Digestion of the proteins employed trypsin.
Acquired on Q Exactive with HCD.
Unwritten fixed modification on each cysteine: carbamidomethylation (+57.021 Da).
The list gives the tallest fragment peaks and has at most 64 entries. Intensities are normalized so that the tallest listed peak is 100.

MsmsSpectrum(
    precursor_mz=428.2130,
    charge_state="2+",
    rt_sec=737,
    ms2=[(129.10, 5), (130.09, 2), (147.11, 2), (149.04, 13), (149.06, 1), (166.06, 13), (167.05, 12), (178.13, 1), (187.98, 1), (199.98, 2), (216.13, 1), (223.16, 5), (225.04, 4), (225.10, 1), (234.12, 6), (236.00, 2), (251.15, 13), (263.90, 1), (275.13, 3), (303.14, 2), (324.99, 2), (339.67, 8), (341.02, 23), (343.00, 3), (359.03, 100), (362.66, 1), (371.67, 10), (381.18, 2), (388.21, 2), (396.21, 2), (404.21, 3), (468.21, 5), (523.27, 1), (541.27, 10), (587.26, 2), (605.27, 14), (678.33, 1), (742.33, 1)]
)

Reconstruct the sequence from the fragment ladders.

With m/z 428.2130 and charge 2+, the precursor has a neutral mass of 854.411 Da.

Reading from the C-terminal end, the y series starts at water plus a proton (19.018):
y1 147.11: +128.09 = K
y3 381.18: +234.07 = a gap (could be M(+15.99) + S, in either order)
y4 468.21: +87.03 = S
y5 605.27: +137.06 = H
y6 742.33: +137.06 = H
Mass difference, last y ion to MH+: 113.09 = L/I

b series | from N-terminus | start H+ (1.007):
b2 251.15: +250.14 = a gap (could be H + L/I, in either order)
b3 388.21: +137.06 = H

What the steps support is LHHS[gap 234.07]K; they leave the rest open. I and L are not distinguished.

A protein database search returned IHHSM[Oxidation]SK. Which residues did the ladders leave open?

234.07 = M[Oxidation]S (calculated 234.067)
The peptide's calculated mass is 854.407 Da.

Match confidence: 0.99
What each peak is:
* 147.11 = y1
* 381.18 = y3
* 468.21 = y4
* 605.27 = y5
* 303.14 = y5++
* 742.33 = y6
* 371.67 = y6++
* 251.15 = b2
* 388.21 = b3
* 129.10 = y1-H2O
* 130.09 = y1-NH3
* 216.13 = y2-H2O
* 404.21 = y4-CH4SO
* 541.27 = y5-CH4SO
* 587.26 = y5-H2O
* 678.33 = y6-CH4SO
* 339.67 = y6-CH4SO++
* 362.66 = y6-H2O++
* 223.16 = a2